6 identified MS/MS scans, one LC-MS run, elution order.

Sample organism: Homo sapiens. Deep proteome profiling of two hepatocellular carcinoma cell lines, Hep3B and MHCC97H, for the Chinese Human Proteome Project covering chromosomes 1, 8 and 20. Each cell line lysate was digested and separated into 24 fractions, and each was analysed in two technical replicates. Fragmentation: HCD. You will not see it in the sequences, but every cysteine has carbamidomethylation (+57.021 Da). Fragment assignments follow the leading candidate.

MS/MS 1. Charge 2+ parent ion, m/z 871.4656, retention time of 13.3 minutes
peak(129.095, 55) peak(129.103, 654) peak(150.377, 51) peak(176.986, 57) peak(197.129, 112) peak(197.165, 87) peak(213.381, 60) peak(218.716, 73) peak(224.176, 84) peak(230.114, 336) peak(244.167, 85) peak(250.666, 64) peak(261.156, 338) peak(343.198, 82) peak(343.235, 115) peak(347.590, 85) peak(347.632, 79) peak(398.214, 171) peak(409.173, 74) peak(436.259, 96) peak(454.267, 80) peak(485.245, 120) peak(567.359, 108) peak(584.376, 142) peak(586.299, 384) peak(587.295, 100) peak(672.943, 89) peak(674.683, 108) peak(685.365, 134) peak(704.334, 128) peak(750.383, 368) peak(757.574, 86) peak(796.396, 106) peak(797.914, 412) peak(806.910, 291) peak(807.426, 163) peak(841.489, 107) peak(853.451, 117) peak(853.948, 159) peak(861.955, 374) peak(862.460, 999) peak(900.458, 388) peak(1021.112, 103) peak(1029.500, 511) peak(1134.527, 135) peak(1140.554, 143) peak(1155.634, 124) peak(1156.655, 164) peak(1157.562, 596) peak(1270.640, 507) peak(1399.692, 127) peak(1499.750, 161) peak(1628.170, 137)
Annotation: 129.103 is y1-H2O, 224.176 is b2-H2O, 230.114 is internal TQ, 261.156 is y2, 343.198 is internal LTQ, 343.235 is b3, 398.214 is y3, 454.267 is b4-NH3, 485.245 is y4, 567.359 is b5-NH3, 584.376 is b5, 586.299 is y5, 685.365 is y6, 750.383 is y13++, 796.396 is y7-NH3, 797.914 is b14++, 806.910 is y14++, 841.489 is b7, 861.955 is precursor-H2O++, 862.460 is precursor-NH3++, 900.458 is y8, 1029.500 is y9, 1155.634 is b10, 1157.562 is y10, 1270.640 is y11, 1499.750 is y13
Peptide call: KLTQIQESQVTSHNK at M+1 - 90%
Taxon: Homo sapiens

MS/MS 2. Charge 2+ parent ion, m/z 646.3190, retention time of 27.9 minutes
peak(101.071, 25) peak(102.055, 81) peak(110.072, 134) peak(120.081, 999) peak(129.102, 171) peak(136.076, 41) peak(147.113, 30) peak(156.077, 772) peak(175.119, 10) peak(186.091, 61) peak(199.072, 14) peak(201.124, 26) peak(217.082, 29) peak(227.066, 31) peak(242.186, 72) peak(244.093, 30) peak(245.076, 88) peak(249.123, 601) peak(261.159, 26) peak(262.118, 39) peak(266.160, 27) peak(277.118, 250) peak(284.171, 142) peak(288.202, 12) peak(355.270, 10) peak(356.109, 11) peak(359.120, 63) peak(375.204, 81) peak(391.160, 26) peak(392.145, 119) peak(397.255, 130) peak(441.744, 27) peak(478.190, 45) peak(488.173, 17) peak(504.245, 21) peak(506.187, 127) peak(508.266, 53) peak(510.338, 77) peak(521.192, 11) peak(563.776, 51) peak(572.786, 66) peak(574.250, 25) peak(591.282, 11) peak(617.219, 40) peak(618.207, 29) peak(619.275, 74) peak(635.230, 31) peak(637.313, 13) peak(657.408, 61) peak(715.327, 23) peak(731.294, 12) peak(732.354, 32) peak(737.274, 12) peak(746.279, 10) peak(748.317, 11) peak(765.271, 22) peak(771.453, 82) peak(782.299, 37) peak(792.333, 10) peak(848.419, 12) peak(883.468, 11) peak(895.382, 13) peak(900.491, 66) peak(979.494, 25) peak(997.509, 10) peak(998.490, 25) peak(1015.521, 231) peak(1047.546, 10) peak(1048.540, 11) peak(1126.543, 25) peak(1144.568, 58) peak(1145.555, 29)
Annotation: 102.055 is E immonium, 110.072 is H immonium, 120.081 is F immonium, 156.077 is y1, 217.082 is internal ED-CO, 227.066 is internal ED-H2O, 242.186 is internal LK, 244.093 is internal EN, 245.076 is internal ED, 249.123 is a2, 261.159 is internal FI, 262.118 is internal NF, 266.160 is y2-H2O, 277.118 is b2, 284.171 is y2, 355.270 is internal ILK, 359.120 is internal DEN, 375.204 is internal NFI, 391.160 is internal ENF, 392.145 is b3, 397.255 is y3, 441.744 is y7-H2O++, 504.245 is internal ENFI, 506.187 is internal DENF, 508.266 is y8++, 510.338 is y4, 521.192 is b4, 563.776 is y9-H2O++, 572.786 is y9++, 617.219 is b5-H2O, 618.207 is b5-NH3, 635.230 is b5, 637.313 is precursor-H2O++, 657.408 is y5, 765.271 is b6-NH3, 771.453 is y6, 782.299 is b6, 883.468 is y7-NH3, 895.382 is b7, 900.491 is y7, 997.509 is y8-H2O, 998.490 is y8-NH3, 1015.521 is y8, 1126.543 is y9-H2O, 1144.568 is y9
Peptide call: FEDENFILKH - 99%
Mass error: -0.8 ppm; Taxon: Homo sapiens

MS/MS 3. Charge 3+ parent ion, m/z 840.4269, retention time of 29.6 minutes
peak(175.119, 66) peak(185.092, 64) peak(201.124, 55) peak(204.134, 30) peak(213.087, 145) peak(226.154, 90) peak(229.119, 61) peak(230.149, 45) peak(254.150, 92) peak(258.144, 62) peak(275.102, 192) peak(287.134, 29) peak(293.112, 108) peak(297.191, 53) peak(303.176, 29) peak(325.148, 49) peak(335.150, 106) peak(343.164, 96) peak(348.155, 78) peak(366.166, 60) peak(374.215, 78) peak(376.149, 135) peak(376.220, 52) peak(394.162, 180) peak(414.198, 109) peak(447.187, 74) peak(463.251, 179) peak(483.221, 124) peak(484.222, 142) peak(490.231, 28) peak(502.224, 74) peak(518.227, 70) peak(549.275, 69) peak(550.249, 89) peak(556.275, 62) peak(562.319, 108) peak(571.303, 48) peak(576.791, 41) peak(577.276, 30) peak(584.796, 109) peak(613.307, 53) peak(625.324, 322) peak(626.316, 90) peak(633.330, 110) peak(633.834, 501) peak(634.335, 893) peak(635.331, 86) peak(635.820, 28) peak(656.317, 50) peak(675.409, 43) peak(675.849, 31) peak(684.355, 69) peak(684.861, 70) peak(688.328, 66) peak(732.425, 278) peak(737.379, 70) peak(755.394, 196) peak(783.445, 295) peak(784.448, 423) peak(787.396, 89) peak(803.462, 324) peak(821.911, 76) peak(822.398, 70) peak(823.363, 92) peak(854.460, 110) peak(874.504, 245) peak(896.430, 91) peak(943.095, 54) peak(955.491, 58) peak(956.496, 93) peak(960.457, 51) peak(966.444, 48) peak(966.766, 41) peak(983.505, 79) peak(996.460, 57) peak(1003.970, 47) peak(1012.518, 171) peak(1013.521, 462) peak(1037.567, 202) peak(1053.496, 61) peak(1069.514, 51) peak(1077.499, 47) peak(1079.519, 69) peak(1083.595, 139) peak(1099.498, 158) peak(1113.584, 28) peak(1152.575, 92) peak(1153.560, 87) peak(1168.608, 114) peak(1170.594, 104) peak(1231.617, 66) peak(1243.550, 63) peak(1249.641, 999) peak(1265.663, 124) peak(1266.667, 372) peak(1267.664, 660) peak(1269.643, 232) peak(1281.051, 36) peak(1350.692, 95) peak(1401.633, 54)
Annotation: 258.144 is y2-NH3, 287.134 is internal NAT, 297.191 is b3, 325.148 is internal VEN-H2O, 343.164 is internal VEN, 376.149 is internal PDY, 376.220 is y3, 414.198 is internal VENA, 447.187 is internal PDYA, 463.251 is y4, 518.227 is internal PDYAA, 549.275 is b10++, 562.319 is y5, 576.791 is y11++, 584.796 is b11++, 625.324 is y12++, 626.316 is b12-H2O++, 656.317 is b6, 675.409 is y6, 675.849 is y13++, 732.425 is y7, 737.379 is b7-H2O, 755.394 is b7, 803.462 is y8, 854.460 is b8, 874.504 is y9, 983.505 is b9, 1037.567 is y10, 1152.575 is y11, 1231.617 is y12-H2O, 1249.641 is y12, 1269.643 is b12, 1350.692 is y13
Peptide call: PAKEETVVENATPDYAAGLVSTQK at M+1 - 90%
Taxon: Homo sapiens

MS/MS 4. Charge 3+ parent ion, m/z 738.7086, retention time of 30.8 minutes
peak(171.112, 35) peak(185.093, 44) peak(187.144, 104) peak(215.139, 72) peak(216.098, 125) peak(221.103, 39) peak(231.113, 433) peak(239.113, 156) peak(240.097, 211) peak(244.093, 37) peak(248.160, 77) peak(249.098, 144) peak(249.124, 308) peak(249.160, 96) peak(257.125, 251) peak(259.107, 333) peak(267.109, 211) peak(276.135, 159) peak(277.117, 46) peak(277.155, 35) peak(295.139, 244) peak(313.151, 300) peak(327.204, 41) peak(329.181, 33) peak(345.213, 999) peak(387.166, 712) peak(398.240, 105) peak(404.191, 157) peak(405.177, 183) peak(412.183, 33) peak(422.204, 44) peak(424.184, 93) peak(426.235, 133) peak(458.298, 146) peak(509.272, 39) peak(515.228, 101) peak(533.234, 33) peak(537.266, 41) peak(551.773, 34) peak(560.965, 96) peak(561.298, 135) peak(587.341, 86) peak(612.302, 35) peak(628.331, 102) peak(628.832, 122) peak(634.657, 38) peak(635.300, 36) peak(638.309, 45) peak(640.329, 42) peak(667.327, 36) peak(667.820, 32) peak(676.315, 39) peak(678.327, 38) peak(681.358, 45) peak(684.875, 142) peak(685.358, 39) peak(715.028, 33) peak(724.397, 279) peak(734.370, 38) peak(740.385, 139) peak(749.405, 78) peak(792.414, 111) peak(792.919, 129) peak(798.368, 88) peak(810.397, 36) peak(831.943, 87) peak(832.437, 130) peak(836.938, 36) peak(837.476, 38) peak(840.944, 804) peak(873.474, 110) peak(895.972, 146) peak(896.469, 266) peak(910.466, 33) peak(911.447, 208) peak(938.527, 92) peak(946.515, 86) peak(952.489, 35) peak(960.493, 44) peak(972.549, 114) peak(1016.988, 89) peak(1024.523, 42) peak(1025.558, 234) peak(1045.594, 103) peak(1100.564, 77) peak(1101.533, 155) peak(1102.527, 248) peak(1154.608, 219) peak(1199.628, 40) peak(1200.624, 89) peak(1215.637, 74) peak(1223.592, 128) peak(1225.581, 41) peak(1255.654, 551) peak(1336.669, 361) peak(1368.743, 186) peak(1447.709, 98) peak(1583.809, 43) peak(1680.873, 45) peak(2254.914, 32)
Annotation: 185.093 is internal PS, 187.144 is internal IT-CO, 215.139 is internal IT, 216.098 is internal SQ, 239.113 is internal HE-CO, 248.160 is y2, 249.098 is internal HE-H2O, 249.124 is a2, 257.125 is internal QQ, 259.107 is b2-H2O, 267.109 is internal HE, 276.135 is internal FQ, 277.117 is b2, 295.139 is internal QPS-H2O, 313.151 is internal QPS, 327.204 is y3-H2O, 329.181 is internal SQI, 345.213 is y3, 387.166 is b3-H2O, 404.191 is internal FQQ, 405.177 is b3, 426.235 is internal PSQI, 458.298 is y4, 515.228 is b4-H2O, 533.234 is b4, 587.341 is y5, 628.331 is y11++, 628.832 is y11++ iso1, 684.875 is y12++, 724.397 is y6, 740.385 is y13-NH3++, 792.414 is y14++, 792.919 is y14++ iso1, 831.943 is y15-H2O++, 832.437 is y15-NH3++, 837.476 is y7, 840.944 is y15++, 895.972 is y16-H2O++, 896.469 is y16-NH3++, 938.527 is y8, 960.493 is y17-NH3++, 1025.558 is y9, 1154.608 is y10, 1255.654 is y11, 1368.743 is y12, 1583.809 is y14, 1680.873 is y15
Peptide call: EFQQPSQITESTIHEIPTK at M+1 - 90%
Taxon: Homo sapiens

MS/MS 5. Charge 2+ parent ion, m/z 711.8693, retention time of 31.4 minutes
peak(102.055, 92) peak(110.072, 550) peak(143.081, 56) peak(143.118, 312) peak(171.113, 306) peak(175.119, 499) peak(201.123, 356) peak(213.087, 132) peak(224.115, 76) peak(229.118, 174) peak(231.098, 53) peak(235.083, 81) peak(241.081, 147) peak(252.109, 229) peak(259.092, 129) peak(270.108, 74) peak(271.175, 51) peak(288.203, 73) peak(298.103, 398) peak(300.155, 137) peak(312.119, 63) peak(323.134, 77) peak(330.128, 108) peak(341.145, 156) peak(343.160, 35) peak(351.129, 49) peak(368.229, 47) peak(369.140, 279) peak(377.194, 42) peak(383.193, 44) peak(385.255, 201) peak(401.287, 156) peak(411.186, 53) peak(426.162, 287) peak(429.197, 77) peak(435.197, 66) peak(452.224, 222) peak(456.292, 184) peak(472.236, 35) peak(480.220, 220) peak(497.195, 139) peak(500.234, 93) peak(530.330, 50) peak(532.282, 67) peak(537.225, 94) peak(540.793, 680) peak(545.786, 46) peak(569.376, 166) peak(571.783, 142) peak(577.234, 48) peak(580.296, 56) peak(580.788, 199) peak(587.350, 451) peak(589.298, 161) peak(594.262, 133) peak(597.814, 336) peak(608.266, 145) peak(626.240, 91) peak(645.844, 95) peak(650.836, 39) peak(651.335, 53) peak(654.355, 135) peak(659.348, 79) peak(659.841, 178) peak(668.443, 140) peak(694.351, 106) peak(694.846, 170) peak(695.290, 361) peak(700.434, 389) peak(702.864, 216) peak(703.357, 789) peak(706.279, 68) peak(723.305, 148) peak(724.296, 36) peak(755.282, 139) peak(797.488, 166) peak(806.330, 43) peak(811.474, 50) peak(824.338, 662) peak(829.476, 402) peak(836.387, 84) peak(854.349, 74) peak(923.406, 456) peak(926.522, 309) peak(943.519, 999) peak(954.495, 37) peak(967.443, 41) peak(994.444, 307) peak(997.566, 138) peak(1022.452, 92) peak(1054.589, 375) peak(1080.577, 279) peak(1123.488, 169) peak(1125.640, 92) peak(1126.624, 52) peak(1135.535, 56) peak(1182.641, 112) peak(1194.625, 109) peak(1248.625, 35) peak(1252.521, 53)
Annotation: 102.055 is E immonium, 110.072 is H immonium, 143.118 is internal IG-CO, 171.113 is internal IG, 175.119 is y1, 201.123 is a2, 224.115 is internal NH-CO, 229.118 is b2, 252.109 is internal NH, 271.175 is y2-NH3, 288.203 is y2, 300.155 is internal EIG, 343.160 is b3, 401.287 is y3, 429.197 is internal EIGE, 452.224 is a4, 480.220 is b4, 530.330 is y4, 532.282 is y9-NH3++, 540.793 is y9++, 577.234 is b5-NH3, 587.350 is y5, 589.298 is y10-NH3++, 594.262 is b5, 597.814 is y10++, 645.844 is y11-NH3++, 654.355 is y11++, 700.434 is y6, 702.864 is precursor-H2O++, 703.357 is precursor-NH3++, 706.279 is b6-NH3, 723.305 is b6, 829.476 is y7, 836.387 is b7, 943.519 is y8, 1022.452 is b9, 1080.577 is y9, 1135.535 is b10, 1194.625 is y10, 1248.625 is b11
Peptide call: DLNHNEIGELIR - 99%
Mass error: -1.6 ppm; Taxon: Homo sapiens

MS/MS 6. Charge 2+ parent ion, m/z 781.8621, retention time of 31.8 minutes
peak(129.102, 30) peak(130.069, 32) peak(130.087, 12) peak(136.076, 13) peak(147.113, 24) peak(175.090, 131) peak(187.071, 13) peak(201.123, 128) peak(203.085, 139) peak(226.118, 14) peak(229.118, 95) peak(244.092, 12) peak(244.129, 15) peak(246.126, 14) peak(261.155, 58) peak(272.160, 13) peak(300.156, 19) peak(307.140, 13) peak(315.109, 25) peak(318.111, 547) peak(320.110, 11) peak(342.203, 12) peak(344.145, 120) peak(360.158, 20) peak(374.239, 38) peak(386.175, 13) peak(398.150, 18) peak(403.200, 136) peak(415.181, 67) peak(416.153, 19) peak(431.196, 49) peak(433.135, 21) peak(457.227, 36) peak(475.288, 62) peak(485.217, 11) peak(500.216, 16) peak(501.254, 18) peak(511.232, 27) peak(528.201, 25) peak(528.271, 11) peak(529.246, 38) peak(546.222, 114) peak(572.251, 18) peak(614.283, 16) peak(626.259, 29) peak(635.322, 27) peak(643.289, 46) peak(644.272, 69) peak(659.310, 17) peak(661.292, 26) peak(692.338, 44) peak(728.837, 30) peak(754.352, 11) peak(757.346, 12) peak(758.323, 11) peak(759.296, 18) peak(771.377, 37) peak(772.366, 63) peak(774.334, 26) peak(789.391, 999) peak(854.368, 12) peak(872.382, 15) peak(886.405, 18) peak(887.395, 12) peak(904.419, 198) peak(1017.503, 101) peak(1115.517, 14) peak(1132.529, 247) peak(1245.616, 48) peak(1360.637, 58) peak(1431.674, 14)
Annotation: 129.102 is y1-H2O, 130.087 is y1-NH3, 147.113 is y1, 175.090 is a2, 187.071 is internal AD, 201.123 is internal DI-CO, 203.085 is b2, 229.118 is internal DI, 244.129 is y2-NH3, 261.155 is y2, 300.156 is internal ADI, 315.109 is internal PGC, 318.111 is b3, 342.203 is internal IDL, 344.145 is internal DID, 374.239 is y3, 403.200 is a4, 415.181 is internal ADID, 431.196 is b4, 457.227 is internal DIDL, 475.288 is y4, 529.246 is internal PGCTL, 546.222 is b5, 635.322 is y5, 643.289 is internal PGCTLN, 659.310 is b6, 692.338 is y6, 771.377 is y7-H2O, 772.366 is y7-NH3, 774.334 is b7, 789.391 is y7, 886.405 is y8-H2O, 887.395 is y8-NH3, 904.419 is y8, 1017.503 is y9, 1132.529 is y10, 1245.616 is y11, 1360.637 is y12, 1431.674 is y13
Peptide call: MADIDLDPGCTLNK - 99%
Mass error: -1.3 ppm; Taxon: Homo sapiens